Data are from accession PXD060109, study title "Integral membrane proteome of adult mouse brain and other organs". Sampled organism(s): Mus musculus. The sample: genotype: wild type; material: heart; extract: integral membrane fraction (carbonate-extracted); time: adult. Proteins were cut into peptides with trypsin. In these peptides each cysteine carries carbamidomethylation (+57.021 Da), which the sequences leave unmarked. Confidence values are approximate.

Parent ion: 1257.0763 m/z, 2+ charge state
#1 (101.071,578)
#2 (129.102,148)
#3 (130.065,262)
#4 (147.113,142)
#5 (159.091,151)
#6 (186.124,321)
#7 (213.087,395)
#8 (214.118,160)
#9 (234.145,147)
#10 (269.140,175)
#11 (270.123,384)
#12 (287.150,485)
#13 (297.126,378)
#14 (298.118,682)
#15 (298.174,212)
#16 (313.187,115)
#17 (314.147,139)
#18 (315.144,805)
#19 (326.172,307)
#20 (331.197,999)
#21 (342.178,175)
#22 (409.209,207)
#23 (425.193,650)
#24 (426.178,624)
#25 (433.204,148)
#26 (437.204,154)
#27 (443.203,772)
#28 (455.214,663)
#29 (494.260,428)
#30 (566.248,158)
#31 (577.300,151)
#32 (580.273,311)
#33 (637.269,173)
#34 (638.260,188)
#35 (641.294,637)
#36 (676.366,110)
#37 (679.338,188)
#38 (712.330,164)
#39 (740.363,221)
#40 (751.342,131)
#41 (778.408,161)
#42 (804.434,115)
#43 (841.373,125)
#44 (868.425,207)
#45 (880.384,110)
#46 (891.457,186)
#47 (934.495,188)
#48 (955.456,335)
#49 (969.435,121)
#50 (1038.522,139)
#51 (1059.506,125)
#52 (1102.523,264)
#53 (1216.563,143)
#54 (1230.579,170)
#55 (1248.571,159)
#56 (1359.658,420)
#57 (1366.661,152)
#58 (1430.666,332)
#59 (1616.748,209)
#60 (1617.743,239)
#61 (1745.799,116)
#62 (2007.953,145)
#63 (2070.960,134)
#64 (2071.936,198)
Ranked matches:
1) QWQPDIEWAEQFSGAVM(ox)YPSK, 0.99
Molecular formula: C115H161N27O35S | Calculated mass: 2512.1369 Da | Error: +0.5 ppm | Share of listed intensity explained: 71% | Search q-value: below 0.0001 | Precursor neutral mass: 2512.138 Da
Interpreted peaks: 101.071 is a1+, 129.102 is y1-H2O+, 147.113 is y1+, 159.091 is imm. W, 213.087 is int. PD, 234.145 is y2+, 287.150 is a2+, 298.118 is b2-NH3+, 313.187 is y3-H2O+, 315.144 is b2+, 326.172 is int. PDI, 331.197 is y3+, 425.193 is b3-H2O+, 426.178 is b3-NH3+, 443.203 is b3+, 455.214 is int. PDIE, 494.260 is y4+, 577.300 is y5-CH4SO+, 637.269 is b5-H2O+, 638.260 is b5-NH3+, 641.294 is y5+, 676.366 is y6-CH4SO+, 712.330 is int. PDIEWA, 740.363 is y6+, 751.342 is b6-NH3+, 868.425 is y8+, 880.384 is b7-NH3+, 891.457 is y9-CH4SO+, 955.456 is y9+, 1038.522 is y10-CH4SO+, 1102.523 is y10+, 1230.579 is y11+, 1248.571 is precursor-NH3++, 1366.661 is y13-CH4SO+, 1430.666 is y13+, 1616.748 is y14+, 1617.743 is y14+ M+1, 1745.799 is y15+, 2070.960 is y18+